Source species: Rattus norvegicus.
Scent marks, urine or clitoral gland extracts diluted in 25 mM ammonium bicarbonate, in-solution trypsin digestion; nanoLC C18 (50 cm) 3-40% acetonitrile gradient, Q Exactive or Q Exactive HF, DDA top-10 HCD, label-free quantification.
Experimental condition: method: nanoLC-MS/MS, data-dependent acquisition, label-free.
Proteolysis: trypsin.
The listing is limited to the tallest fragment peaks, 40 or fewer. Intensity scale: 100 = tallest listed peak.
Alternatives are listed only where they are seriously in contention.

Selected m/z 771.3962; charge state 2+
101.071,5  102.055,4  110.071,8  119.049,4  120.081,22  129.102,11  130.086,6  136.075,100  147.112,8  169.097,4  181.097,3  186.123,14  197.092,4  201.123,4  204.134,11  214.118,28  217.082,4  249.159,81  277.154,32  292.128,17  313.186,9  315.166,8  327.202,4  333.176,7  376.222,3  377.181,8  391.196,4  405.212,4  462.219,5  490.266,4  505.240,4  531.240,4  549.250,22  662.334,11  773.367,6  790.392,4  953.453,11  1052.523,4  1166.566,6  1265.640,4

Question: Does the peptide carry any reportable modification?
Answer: No reportable modification.

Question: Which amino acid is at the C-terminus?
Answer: The residue is lysine (K).

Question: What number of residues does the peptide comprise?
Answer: It contains 13 residues.

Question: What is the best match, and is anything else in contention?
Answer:
  YIVNVYQISEEGK | 99%

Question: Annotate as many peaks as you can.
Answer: 101.071 imm(Q); 102.055 imm(E); 129.102 y1-H2O+; 130.086 y1-NH3+; 136.075 imm(Y); 147.112 y1+; 186.123 y2-H2O+; 201.123 internal IS; 204.134 y2+; 214.118 internal VN; 217.082 internal SE; 249.159 a2+; 277.154 b2+; 292.128 internal YQ; 313.186 internal VNV; 315.166 y3-H2O+; 327.202 internal IVN; 333.176 y3+; 376.222 b3+; 377.181 internal NVY; 391.196 internal VYQ; 405.212 internal YQI; 462.219 y4+; 490.266 b4+; 505.240 internal NVYQ; 531.240 y5-H2O+; 549.250 y5+; 662.334 y6+; 773.367 y7-NH3+; 790.392 y7+; 953.453 y8+; 1052.523 y9+; 1166.566 y10+; 1265.640 y11+

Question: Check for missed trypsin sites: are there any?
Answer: None.

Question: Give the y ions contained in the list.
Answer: y1, y2, y3, y4, y5, y6, y7, y8, y9, y10 and y11.